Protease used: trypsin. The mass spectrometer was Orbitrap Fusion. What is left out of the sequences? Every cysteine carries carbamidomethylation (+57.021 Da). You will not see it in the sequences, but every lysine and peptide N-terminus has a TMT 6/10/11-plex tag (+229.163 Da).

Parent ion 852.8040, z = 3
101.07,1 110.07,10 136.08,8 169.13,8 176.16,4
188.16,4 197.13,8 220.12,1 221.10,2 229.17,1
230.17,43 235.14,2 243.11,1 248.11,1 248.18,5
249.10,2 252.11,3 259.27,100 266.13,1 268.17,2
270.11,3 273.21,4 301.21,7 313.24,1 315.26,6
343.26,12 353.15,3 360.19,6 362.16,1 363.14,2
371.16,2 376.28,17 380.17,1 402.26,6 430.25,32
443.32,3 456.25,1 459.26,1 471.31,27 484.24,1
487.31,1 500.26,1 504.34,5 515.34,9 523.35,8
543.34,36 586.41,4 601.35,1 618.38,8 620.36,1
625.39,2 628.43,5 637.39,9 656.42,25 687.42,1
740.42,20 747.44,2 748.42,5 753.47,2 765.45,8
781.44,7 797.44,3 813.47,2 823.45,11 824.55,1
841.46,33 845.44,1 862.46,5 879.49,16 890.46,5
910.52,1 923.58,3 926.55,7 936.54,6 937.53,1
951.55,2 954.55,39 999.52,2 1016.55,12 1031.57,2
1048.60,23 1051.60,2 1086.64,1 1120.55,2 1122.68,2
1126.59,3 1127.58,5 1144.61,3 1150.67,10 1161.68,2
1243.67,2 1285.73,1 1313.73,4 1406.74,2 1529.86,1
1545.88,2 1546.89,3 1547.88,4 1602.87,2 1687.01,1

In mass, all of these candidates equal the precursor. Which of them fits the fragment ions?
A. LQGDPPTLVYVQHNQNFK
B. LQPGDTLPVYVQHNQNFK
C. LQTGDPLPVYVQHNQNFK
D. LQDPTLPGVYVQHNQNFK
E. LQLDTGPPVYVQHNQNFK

The peptide is LQPGDTLPVYVQHNQNFK (B). Matched b and y ion counts: 15 for A, 19 for B, 17 for C, 14 for D and 16 for E.

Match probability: 0.99
Fragment matches:
376.28 y1
523.35 y2
637.39 y3
765.45 y4
879.49 y5
1016.55 y6
1144.61 y7
1243.67 y8
1406.74 y9
1602.87 y11
343.26 b1
471.31 b2
625.39 b4
740.42 b5
841.46 b6
954.55 b7
1051.60 b8
1150.67 b9
1313.73 b10
620.36 y3-NH3
747.44 y4-H2O
748.42 y4-NH3
862.46 y5-NH3
999.52 y6-NH3
500.26 y6-NH3^2
1127.58 y7-NH3
823.45 b6-H2O
936.54 b7-H2O
937.53 b7-NH3
315.26 a1
443.32 a2
813.47 a6
926.55 a7
1122.68 a9
1285.73 a10
270.11 int(PGD)
360.19 int(PVY)
371.16 int(PGDT)
380.17 int(QHN)
459.26 int(PVYV)
484.24 int(PGDTL)
101.07 imm(Q)
110.07 imm(H)
136.08 imm(Y)
230.17 whole tag
Likely also present: AELLPVAYNQK (2+, m/z 852.51): b2 430.25, y2 504.34, b3 543.34, y3 618.38, b4 656.42, b5 753.47, y4 781.44, b7 923.58, y6 951.55, y7 1048.60, b8 1086.64, y8 1161.68